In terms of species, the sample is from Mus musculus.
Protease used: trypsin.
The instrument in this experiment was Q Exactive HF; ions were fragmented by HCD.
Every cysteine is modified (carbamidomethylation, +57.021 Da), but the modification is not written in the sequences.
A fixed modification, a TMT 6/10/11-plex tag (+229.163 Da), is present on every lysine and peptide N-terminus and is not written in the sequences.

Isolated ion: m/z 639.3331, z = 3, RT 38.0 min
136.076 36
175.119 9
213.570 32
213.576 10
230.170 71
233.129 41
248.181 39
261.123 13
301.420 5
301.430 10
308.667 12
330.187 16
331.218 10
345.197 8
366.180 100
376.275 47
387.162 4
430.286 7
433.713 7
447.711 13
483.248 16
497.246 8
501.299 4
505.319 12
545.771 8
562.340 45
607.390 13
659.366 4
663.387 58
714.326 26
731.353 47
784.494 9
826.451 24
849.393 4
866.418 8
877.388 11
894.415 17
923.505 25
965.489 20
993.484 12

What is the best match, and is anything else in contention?
- DRDDYVPYTGEK - very high, 99%

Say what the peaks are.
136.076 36 imm(Y)
175.119 9 unknown
213.570 32 unknown
213.576 10 unknown
230.170 71 intact tag
233.129 41 int PY-28
248.181 39 unknown
261.123 13 int PY
301.420 5 unknown
301.430 10 unknown
308.667 12 b3^2
330.187 16 unknown
331.218 10 unknown
345.197 8 b1
366.180 100 b4^2
376.275 47 y1
387.162 4 int RDD
430.286 7 unknown
433.713 7 unknown
447.711 13 b5^2
483.248 16 unknown
497.246 8 b6^2
501.299 4 b2
505.319 12 y2
545.771 8 b7^2
562.340 45 y3
607.390 13 unknown
659.366 4 unknown
663.387 58 y4
714.326 26 b4-17
731.353 47 b4
784.494 9 unknown
826.451 24 y5
849.393 4 unknown
866.418 8 a5
877.388 11 b5-17
894.415 17 b5
923.505 25 y6
965.489 20 a6
993.484 12 b6

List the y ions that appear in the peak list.
y1, y2, y3, y4, y5 and y6.

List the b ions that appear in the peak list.
b1, b2, b3, b4, b5, b6 and b7.

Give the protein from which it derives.
Tropomodulin-3 (Tmod3, Q9JHJ0), residues 82 to 93.